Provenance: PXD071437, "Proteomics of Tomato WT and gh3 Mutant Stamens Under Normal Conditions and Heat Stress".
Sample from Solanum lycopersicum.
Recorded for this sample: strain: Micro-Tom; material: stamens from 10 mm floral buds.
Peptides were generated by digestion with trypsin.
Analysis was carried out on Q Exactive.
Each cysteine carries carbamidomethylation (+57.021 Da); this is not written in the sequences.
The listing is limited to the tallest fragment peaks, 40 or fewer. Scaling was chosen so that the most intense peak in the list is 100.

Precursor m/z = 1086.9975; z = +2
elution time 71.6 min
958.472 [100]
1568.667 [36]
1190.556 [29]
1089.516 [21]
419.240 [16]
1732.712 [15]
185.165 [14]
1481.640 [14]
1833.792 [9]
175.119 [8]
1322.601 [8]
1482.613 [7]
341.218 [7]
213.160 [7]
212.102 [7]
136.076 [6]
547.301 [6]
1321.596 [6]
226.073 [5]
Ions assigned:
- imm. Y, 136.076
- y1, 175.119
- a2, 185.165
- int(PN), 212.102
- b2, 213.160
- b3, 341.218
- y3, 419.240
- y4, 547.301
- y8, 958.472
- y9, 1089.516
- y10, 1190.556
- y11, 1321.596
- y11 isotope, 1322.601
- y12, 1481.640
- y13, 1568.667
- b16-H2O, 1833.792
Call: VLQTYSCMTMPNAEQPFR - 0.99
Molecular formula: C93H145N25O29S3
Theoretical neutral mass: 2171.9802 Da
Explained intensity: 91%
Bonds covered: 11 of 17
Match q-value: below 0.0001
Taxon: Solanum lycopersicum
Neutral mass: 2171.980 Da
Residues whose order the peaks leave open: V1-L2, T4-Y5, P11-E14, P16-F17